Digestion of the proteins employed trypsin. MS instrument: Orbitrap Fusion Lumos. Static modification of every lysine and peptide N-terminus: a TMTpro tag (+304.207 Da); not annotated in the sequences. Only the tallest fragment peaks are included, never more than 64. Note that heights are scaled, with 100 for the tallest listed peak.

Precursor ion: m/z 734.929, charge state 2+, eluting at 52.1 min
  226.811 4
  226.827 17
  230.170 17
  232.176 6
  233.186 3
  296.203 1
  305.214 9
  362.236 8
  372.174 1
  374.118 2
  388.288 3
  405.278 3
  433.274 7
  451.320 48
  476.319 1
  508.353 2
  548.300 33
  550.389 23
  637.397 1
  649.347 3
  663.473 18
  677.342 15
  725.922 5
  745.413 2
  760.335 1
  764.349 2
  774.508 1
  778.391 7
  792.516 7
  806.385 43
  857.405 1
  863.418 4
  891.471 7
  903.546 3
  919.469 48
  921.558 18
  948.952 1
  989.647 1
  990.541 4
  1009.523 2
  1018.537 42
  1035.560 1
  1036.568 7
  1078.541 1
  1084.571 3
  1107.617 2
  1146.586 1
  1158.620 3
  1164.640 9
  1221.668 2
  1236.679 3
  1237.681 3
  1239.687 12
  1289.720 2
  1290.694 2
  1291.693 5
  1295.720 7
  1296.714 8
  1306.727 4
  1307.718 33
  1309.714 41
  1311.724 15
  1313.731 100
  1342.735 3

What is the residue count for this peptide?
8 residues.

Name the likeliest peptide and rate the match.
#1 GADEELVK 99%

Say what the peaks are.
y1 (451.320); y2 (550.389); y3 (663.473); y4 (792.516); y5 (921.558); y7 (1107.617); b1 (362.236); b2 (433.274); b3 (548.300); b4 (677.342); b5 (806.385); b6 (919.469); b7 (1018.537); y4-H2O (774.508); y5-H2O (903.546); a2 (405.278); a4 (649.347); a5 (778.391); a6 (891.471); a7 (990.541); prec-H2O++ (725.922); internal-EEL (372.174); internal-DEE (374.118); intact tag (305.214)

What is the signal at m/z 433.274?
The peak at m/z 433.274 belongs to b2, i.e. the first 2 residues (GA), charge 1+.